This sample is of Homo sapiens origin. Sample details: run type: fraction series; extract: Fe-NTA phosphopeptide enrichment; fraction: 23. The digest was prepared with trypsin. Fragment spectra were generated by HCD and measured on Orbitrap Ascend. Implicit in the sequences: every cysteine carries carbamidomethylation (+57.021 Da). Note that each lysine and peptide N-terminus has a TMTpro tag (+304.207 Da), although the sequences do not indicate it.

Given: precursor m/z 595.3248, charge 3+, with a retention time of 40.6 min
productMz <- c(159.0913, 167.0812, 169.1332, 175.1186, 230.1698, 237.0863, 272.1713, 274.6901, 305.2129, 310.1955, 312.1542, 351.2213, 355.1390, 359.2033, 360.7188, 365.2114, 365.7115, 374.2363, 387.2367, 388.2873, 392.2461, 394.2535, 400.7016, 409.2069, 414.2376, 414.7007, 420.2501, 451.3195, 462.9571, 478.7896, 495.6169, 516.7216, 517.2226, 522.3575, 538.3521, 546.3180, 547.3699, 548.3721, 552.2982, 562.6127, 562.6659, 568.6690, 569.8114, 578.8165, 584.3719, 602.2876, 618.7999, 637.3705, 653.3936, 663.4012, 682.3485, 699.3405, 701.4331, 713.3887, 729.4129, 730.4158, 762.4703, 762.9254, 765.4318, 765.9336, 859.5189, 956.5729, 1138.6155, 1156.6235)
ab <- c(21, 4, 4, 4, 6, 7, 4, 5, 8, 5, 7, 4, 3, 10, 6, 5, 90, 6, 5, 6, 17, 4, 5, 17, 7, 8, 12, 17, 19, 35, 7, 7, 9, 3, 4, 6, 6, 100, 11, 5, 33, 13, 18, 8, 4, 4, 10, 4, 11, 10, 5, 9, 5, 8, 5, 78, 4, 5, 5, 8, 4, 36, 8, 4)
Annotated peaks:
451.3195 y1 +K
548.3721 y2 +P
274.6901 y2^2
663.4012 y3 +D
762.4703 y4 +V
859.5189 y5 +P
956.5729 y6 +P
478.7896 y6^2
414.7007 b4^2
618.7999 b8^2
730.4158 b4-H3PO4
365.7115 b4-H3PO4^2
414.2376 b5-H3PO4^2
1138.6155 b8-H3PO4
569.8114 b8-H3PO4^2
562.6659 precursor-H3PO4^3
312.1542 int. PVD
409.2069 int. PPVD
305.2129 intact tag
Best match: ERGT[Phospho]PPVDPK 0.99
Elemental formula: C63[13C]14H129N16[15N]4O25P
Mass error: -0.0 ppm
Intensity explained: 61%
Bonds covered: 6 of 9
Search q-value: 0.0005
From protein: Protein PRRC2A (PRRC2A, P48634)
Position in protein: 779-788
Protein's organism: Homo sapiens
Neutral mass: 1782.953 Da
Residues the ladder does not order: E1-T4